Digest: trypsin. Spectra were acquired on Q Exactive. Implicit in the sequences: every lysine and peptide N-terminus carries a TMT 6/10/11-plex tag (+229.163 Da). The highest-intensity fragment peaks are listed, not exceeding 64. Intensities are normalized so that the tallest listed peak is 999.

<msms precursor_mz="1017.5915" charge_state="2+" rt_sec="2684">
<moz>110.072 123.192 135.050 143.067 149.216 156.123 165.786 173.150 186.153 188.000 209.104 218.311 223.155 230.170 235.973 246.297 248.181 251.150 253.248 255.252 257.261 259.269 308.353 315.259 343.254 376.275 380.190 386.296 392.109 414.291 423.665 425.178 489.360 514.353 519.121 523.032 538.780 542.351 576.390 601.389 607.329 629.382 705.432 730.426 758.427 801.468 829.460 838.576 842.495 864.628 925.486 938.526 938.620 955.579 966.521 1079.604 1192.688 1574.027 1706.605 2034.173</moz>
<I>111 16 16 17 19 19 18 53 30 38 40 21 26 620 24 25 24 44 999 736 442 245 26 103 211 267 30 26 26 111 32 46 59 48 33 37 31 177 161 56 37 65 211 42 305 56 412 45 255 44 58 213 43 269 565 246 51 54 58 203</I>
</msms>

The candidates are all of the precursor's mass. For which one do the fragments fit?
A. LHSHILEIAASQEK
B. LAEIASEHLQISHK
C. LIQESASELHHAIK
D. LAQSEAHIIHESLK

Answer: D
How many b and y ions does each candidate match? 2 for A, 3 for B, 3 for C and 15 for D.

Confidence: 99%
Assignments: immonium H (110.072), internal AH (209.104), internal HI-CO (223.155), cleaved tag (230.170), internal HI (251.150), a1 (315.259), b1 (343.254), y1 (376.275), internal IHE (380.190), a2 (386.296), b2 (414.291), internal SEAH (425.178), y2 (489.360), a3 (514.353), b3 (542.351), y3 (576.390), a4 (601.389), b4 (629.382), y4 (705.432), a5 (730.426), b5 (758.427), a6 (801.468), b6 (829.460), y5 (842.495), a7 (938.526), y6 (955.579), b7 (966.521), b8 (1079.604), b9 (1192.688), precursor (2034.173)